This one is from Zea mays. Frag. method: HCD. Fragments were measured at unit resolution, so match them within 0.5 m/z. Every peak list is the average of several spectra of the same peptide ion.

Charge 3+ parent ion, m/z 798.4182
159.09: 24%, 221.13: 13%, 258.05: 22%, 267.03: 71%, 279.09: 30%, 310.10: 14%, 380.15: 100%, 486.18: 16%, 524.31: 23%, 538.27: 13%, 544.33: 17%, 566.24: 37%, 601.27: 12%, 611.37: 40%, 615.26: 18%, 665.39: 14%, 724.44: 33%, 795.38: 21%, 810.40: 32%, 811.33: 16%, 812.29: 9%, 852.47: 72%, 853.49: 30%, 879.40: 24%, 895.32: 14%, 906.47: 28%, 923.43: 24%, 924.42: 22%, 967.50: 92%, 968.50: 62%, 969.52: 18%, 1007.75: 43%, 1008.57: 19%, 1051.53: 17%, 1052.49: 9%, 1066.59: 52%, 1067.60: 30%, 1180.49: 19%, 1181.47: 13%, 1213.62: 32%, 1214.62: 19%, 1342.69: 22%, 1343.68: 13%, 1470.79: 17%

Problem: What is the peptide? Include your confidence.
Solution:
  EHLWPFIQEFVDGALSHIVR 98%

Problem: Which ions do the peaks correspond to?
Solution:
y4+ 524.31
y5+ 611.37
y6+ 724.44
y7+ 795.38
y8+ 852.47
y9+ 967.50
y10+ 1066.59
y11+ 1213.62
y12+ 1342.69
y13+ 1470.79
y17++ 1007.75
b2+ 267.03
b3+ 380.15
b4+ 566.24
b6+ 810.40
b7+ 923.43
b8+ 1051.53
b9+ 1180.49
a4+ 538.27
imm W 159.09
b6+ iso1 811.33
y8+ iso1 853.49
y9+ iso1 968.50
b8+ iso1 1052.49
y10+ iso1 1067.60
b9+ iso1 1181.47
y11+ iso1 1214.62
y12+ iso1 1343.68

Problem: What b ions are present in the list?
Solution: b2, b3, b4, b6, b7, b8 and b9.

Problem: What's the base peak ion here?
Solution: m/z 380.15: b3+, the first 3 residues (EHL), charge 1+.

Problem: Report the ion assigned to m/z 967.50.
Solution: m/z 967.50 is y9+: the last 9 residues (DGALSHIVR), charge 1+.

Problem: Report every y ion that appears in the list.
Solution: y4, y5, y6, y7, y8, y9, y10, y11, y12, y13 and y17.